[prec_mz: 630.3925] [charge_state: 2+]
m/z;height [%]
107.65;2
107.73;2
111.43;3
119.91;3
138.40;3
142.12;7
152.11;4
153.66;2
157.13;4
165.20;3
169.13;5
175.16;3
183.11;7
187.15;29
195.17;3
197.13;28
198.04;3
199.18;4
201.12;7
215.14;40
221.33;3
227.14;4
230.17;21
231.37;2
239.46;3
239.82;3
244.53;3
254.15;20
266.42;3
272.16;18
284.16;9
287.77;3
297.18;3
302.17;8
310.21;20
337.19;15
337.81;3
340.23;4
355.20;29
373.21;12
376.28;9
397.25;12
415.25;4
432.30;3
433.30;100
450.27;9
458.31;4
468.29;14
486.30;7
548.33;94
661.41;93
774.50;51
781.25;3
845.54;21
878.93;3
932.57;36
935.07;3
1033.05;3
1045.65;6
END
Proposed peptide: LTLSALLDGK[TMT6plex]
Match confidence: low, 50%
Alternative assignments: LTLSALIDGK[TMT6plex] - low, 50%
Annotation (top candidate): 183.11 is int. LS-H2O, 187.15 is a2+, 197.13 is b2-H2O+, 201.12 is int. LS, 215.14 is b2+, 230.17 is intact tag, 254.15 is int. LSA-H2O, 272.16 is int. LSA, 284.16 is int. TLS-H2O, 302.17 is int. TLS, 310.21 is b3-H2O+, 373.21 is int. TLSA, 376.28 is y1+, 397.25 is b4-H2O+, 433.30 is y2+, 468.29 is b5-H2O+, 486.30 is b5+, 548.33 is y3+, 661.41 is y4+, 774.50 is y5+, 845.54 is y6+, 932.57 is y7+, 1045.65 is y8+

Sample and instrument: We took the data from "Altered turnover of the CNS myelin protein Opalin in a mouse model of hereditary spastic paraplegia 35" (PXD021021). In terms of species, the sample is from Mus musculus. Recorded for this sample: material: brain myelin; mixed conditions: wild type and FA2H knockout at 6, 13 and 17 months. Peptides were generated by digestion with trypsin. MS instrument: LTQ Orbitrap Velos. Fragment peaks have been charge-reduced to 1+ wherever their charge could be determined.